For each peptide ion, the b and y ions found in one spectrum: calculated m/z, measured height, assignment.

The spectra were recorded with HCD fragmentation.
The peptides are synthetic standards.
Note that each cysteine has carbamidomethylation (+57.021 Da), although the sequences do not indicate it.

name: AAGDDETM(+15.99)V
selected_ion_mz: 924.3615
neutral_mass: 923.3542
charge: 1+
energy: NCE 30
peak_mz: [143.081,265.122,315.130,366.169,430.157,559.199,660.247,725.266,782.287,807.283]
intensity: [0.13,0.81,0.24,1.00,0.32,0.49,0.42,0.31,0.19,0.32]
ann: ["b2+","y2+","b4+","y3+","b5+","b6+","b7+","y6+","y7+","b8+"]

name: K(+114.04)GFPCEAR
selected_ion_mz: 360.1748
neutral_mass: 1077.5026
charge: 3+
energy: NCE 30
peak_mz: [175.119,246.156,300.167,316.645,375.199,447.235,535.229,544.288,632.282,836.372]
intensity: [0.26,0.48,0.37,0.73,0.45,0.61,1.00,0.04,1.00,0.03]
ann: ["y1+","y2+","b2+","y5++","y3+","b3+","y4+","b4+","y5+","y7+"]

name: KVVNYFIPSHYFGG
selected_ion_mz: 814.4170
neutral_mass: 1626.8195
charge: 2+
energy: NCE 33
peak_mz: [133.061,228.171,280.129,327.239,441.282,443.193,580.251,593.324,604.345,667.283,674.856,748.390,751.414,764.336,864.498,877.420,1024.489,1048.583,1185.641,1301.595]
intensity: [0.01,0.13,0.11,0.30,0.07,0.04,0.31,0.21,0.07,0.07,0.11,0.06,0.33,1.00,0.41,0.14,0.06,0.27,0.04,0.03]
ann: ["y2+","b2+","y3+","b3+","b4+","y4+","y5+","b10++","b5+","y6+","b11++","b12++","b6+","y7+","b7+","y8+","y9+","b9+","b10+","y11+"]

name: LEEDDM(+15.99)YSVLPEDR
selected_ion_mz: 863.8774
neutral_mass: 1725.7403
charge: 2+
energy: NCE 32
peak_mz: [175.119,243.134,290.146,372.177,419.188,487.203,516.241,602.230,629.325,728.394,815.426,912.329,978.489,1125.525,1240.551,1355.578]
intensity: [0.18,0.20,0.16,0.03,0.03,0.02,1.00,0.03,0.38,0.16,0.37,0.02,0.23,0.04,0.03,0.04]
ann: ["y1+","b2+","y2+","b3+","y3+","b4+","y4+","b5+","y5+","y6+","y7+","b7+","y8+","y9+","y10+","y11+"]

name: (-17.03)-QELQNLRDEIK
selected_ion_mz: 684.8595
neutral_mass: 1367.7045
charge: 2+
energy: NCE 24
peak_mz: [147.113,260.197,354.166,389.239,444.251,482.225,490.743,504.266,508.280,555.265,564.822,596.267,660.367,709.352,773.452,865.453,887.495,980.480,1109.522,1222.606]
intensity: [0.98,0.69,0.13,0.39,0.03,0.17,0.03,0.13,0.19,0.11,0.44,0.15,0.26,0.17,0.11,0.11,0.37,0.39,0.92,1.00]
ann: ["y1+","y2+","b3+","y3+","y7++","b4+","b8++","y4+","y8++","b9++","y9++","b5+","y5+","b6+","y6+","b7+","y7+","b8+","b9+","b10+"]

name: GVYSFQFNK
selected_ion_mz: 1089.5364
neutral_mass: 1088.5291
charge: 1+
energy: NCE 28
peak_mz: [147.113,157.097,261.156,320.160,407.193,408.224,536.283,554.261,682.320,683.351,770.383,829.388,933.446,943.431,1032.515]
intensity: [0.06,0.05,0.29,0.26,0.38,1.00,0.98,0.27,0.38,0.71,0.80,0.47,0.77,0.11,0.03]
ann: ["y1+","b2+","y2+","b3+","b4+","y3+","y4+","b5+","b6+","y5+","y6+","b7+","y7+","b8+","y8+"]

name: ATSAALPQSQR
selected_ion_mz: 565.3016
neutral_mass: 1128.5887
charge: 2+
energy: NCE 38
peak_mz: [173.092,175.119,260.124,303.178,308.164,331.161,364.706,390.210,402.198,479.259,518.268,615.321,728.405,799.442,870.479,957.511]
intensity: [0.09,0.07,0.04,0.03,0.10,0.07,0.01,0.05,0.04,0.01,0.04,1.00,0.19,0.20,0.07,0.13]
ann: ["b2+","y1+","b3+","y2+","y5++","b4+","y6++","y3+","b5+","y9++","y4+","y5+","y6+","y7+","y8+","y9+"]

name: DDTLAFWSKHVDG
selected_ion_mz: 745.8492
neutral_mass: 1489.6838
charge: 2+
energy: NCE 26
peak_mz: [191.066,231.061,290.135,332.109,414.704,427.194,445.193,488.238,516.230,523.756,555.289,580.298,601.285,630.822,642.321,650.820,663.298,688.336,708.333,828.400,849.378,936.410,975.468,1046.505,1064.505,1159.589,1201.564,1260.637]
intensity: [0.06,0.21,0.16,1.00,0.03,0.76,0.42,0.18,0.60,0.22,0.19,0.20,0.90,0.49,0.61,0.92,0.22,0.21,0.70,0.75,0.11,0.05,0.89,0.71,0.03,0.11,0.05,0.03]
ann: ["y2+","b2+","y3+","b3+","y7++","y4+","b4+","y8++","b5+","y9++","y5+","y10++","b10++","y11++","y6+","b11++","b6+","y12++","b12++","y7+","b7+","b8+","y8+","y9+","b9+","y10+","b10+","y11+"]

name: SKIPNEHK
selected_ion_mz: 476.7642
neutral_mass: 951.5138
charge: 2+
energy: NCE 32
peak_mz: [147.113,216.134,284.172,312.659,329.218,369.201,413.214,433.248,527.257,624.310,737.394,806.416]
intensity: [0.04,0.54,0.14,0.02,0.35,0.01,0.03,0.01,0.05,1.00,0.29,0.02]
ann: ["y1+","b2+","y2+","y5++","b3+","y6++","y3+","y7++","y4+","y5+","y6+","b7+"]

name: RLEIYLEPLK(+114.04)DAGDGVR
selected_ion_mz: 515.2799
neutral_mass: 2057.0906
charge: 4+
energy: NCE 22
peak_mz: [331.209,338.195,381.204,394.737,399.235,446.236,459.258,466.233,503.257,512.319,522.775,571.302,574.294,635.823,675.382,685.396,689.321,692.365,788.466,917.509,931.459]
intensity: [0.04,0.03,0.16,0.05,0.02,0.02,0.05,0.03,0.07,0.15,0.03,1.00,0.02,0.08,0.31,0.01,0.03,0.05,0.17,0.08,0.01]
ann: ["y3+","b5++","y10+++","b6++","b3+","y4+","b7++","y8++","y5+","b4+","y9++","y10++","y6+","y11++","b5+","b10++","y7+","y12++","b6+","b7+","y8+"]

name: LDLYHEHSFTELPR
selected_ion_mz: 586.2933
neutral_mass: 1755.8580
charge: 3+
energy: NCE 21
peak_mz: [175.119,229.118,272.172,308.177,342.202,385.256,454.717,493.756,498.233,505.266,514.298,558.278,571.767,615.346,622.291,626.807,642.325,686.812,708.339,743.354,762.414,764.881,822.394,849.446,908.426,986.505]
intensity: [0.14,0.41,0.07,0.05,0.21,0.15,0.25,0.06,0.34,0.08,0.21,0.36,0.35,0.54,0.16,0.50,0.08,0.13,0.74,0.06,0.18,1.00,0.84,0.16,0.11,0.05]
ann: ["y1+","b2+","y2+","y5++","b3+","y3+","b7++","y8++","b8++","b4+","y4+","y9++","b9++","y5+","b10++","y10++","b5+","b11++","y11++","b12++","y6+","y12++","y13++","y7+","b7+","y8+"]

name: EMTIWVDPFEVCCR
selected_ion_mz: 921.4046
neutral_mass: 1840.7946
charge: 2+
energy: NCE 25
peak_mz: [175.119,261.090,335.150,362.138,475.222,484.210,495.180,541.723,594.249,661.301,684.297,723.291,740.839,760.370,791.363,870.360,875.397,967.412,1082.439,1181.508,1367.587,1480.671,1581.719]
intensity: [0.02,0.07,0.03,0.26,0.17,0.02,0.14,0.02,0.11,0.16,0.14,0.05,0.04,0.12,0.03,0.03,0.07,0.92,1.00,0.72,0.88,0.08,0.03]
ann: ["y1+","b2+","y2+","b3+","b4+","y7++","y3+","y8++","y4+","b5+","y10++","y5+","y11++","b6+","y12++","y6+","b7+","y7+","y8+","y9+","y10+","y11+","y12+"]

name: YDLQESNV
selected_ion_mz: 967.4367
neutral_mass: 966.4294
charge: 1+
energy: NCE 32
peak_mz: [232.129,279.098,319.161,392.182,448.204,520.240,576.262,649.283,736.315]
intensity: [0.06,1.00,0.07,0.53,0.07,0.33,0.08,0.32,0.08]
ann: ["y2+","b2+","y3+","b3+","y4+","b4+","y5+","b5+","b6+"]

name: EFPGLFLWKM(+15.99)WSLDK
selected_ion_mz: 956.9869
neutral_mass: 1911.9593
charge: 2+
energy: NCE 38
peak_mz: [147.113,262.140,277.118,375.224,431.193,462.256,544.277,555.276,611.818,648.335,685.352,691.345,770.405,795.371,804.429,818.931,892.466,923.466,990.508,1109.545,1222.629,1369.697]
intensity: [0.52,1.00,0.36,0.38,0.09,0.60,0.12,0.05,0.03,0.60,0.07,0.04,0.03,0.32,0.07,0.12,0.03,0.25,0.02,0.29,0.13,0.08]
ann: ["y1+","y2+","b2+","y3+","b4+","y4+","b5+","y8++","y9++","y5+","y10++","b6+","y12++","y6+","b7+","y13++","y14++","y7+","b8+","y8+","y9+","y10+"]